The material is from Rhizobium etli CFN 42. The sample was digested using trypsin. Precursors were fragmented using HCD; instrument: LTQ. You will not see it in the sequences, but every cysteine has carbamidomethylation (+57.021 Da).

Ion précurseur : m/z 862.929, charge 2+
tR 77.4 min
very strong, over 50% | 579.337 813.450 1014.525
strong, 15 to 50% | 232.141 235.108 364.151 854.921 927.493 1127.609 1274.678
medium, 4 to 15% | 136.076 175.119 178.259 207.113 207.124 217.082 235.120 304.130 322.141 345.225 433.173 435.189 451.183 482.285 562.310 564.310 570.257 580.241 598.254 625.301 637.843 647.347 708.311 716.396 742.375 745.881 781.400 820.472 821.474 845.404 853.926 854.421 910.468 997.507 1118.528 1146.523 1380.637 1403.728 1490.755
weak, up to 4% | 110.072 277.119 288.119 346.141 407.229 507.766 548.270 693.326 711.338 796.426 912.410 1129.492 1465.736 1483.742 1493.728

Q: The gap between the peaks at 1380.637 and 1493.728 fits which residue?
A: The spacing comes out at 113.091. That corresponds to leucine or isoleucine (L/I), residue mass 113.084.

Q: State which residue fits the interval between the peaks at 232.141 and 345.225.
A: Observed 113.084, residue mass 113.084, matched to leucine or isoleucine (L/I).

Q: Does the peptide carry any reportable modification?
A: No modifications to list.

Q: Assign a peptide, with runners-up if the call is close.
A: YASEFLSNPHPHLGR
Match confidence: 0.99

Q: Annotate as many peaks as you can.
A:
| m/z | ion |
|---|---|
| 110.072 | imm(H) |
| 136.076 | imm(Y) |
| 175.119 | y1 |
| 207.113 | a2 |
| 207.124 | int(PH-CO) |
| 217.082 | int(SE) |
| 232.141 | y2 |
| 235.108 | b2 |
| 235.120 | int(PH) |
| 277.119 | int(EF) |
| 288.119 | int(ASE) |
| 304.130 | b3-H2O |
| 322.141 | b3 |
| 345.225 | y3 |
| 346.141 | int(SEF-H2O) |
| 364.151 | int(SEF) |
| 407.229 | y7 2+ |
| 433.173 | b4-H2O |
| 435.189 | int(ASEF) |
| 451.183 | b4 |
| 482.285 | y4 |
| 507.766 | y9 2+ |
| 562.310 | y5-NH3 |
| 564.310 | y10 2+ |
| 570.257 | a5 |
| 579.337 | y5 |
| 580.241 | b5-H2O |
| 598.254 | b5 |
| 637.843 | y11 2+ |
| 693.326 | b6-H2O |
| 711.338 | b6 |
| 716.396 | y6 |
| 745.881 | y13 2+ |
| 781.400 | y14 2+ |
| 796.426 | y7-NH3 |
| 813.450 | y7 |
| 853.926 | parent-H2O 2+ |
| 854.421 | parent-NH3 2+ |
| 854.921 | parent-NH3 2+ 13C |
| 910.468 | y8-NH3 |
| 912.410 | b8 |
| 927.493 | y8 |
| 997.507 | y9-NH3 |
| 1014.525 | y9 |
| 1118.528 | a10 |
| 1127.609 | y10 |
| 1129.492 | b10-NH3 |
| 1146.523 | b10 |
| 1274.678 | y11 |
| 1380.637 | b12 |
| 1403.728 | y12 |
| 1490.755 | y13 |
| 1493.728 | b13 |

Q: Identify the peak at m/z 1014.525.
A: The peak at m/z 1014.525 is the ion y9, which here means the last 9 residues (SNPHPHLGR), charge 1+.

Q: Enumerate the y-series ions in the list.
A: y1, y2, y3, y4, y5, y6, y7, y8, y9, y10, y11, y12, y13 and y14.